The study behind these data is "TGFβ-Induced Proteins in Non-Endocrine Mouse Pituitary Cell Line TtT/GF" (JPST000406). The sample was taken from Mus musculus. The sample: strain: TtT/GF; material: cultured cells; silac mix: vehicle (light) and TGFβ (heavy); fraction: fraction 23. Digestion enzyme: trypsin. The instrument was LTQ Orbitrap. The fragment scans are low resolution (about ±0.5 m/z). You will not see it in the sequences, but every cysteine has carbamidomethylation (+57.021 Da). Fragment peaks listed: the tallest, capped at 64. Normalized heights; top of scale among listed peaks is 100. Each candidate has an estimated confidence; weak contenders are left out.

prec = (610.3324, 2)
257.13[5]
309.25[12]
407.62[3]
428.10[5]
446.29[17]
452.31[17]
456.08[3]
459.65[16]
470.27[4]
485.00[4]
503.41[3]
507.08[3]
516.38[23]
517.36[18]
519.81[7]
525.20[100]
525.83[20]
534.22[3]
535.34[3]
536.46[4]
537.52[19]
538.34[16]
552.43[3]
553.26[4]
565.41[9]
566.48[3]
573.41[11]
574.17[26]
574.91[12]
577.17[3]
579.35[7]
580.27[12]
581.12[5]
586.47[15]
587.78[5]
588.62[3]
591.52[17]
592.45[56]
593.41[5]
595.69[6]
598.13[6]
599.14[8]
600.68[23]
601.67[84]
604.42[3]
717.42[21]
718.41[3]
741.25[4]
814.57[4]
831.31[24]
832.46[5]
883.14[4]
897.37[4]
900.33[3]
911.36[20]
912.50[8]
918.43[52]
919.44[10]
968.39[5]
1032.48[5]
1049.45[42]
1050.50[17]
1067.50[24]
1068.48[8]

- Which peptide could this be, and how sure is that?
  1. AVMSNLSAHGVK[Label:13C(6)], 99%

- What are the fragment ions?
  y3 at 309.25 | y4 at 446.29 | y6 at 604.42 | y7 at 717.42 | y8 at 831.31 | y9 at 918.43 | y9²⁺ at 459.65 | y10 at 1049.45 | y10²⁺ at 525.20 | y11²⁺ at 574.91 | b9 at 911.36 | b10 at 968.39 | b11 at 1067.50 | y10-NH3 at 1032.48 | y10-H2O²⁺ at 516.38 | parent-H2O²⁺ at 601.67 | y7 M+1 at 718.41 | y8 M+1 at 832.46 | b9 M+1 at 912.50 | y9 M+1 at 919.44 | b11 M+1 at 1068.48

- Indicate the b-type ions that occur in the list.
  b9, b10 and b11.

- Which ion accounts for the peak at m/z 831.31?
  The peak at m/z 831.31 comes from y8, that is, the last 8 residues (NLSAHGVK), charge 1+.

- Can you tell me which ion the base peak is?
  m/z 525.20 is due to y10²⁺, that is, the last 10 residues (MSNLSAHGVK), charge 2+.

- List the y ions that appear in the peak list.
  y3, y4, y6, y7, y8, y9, y10 and y11.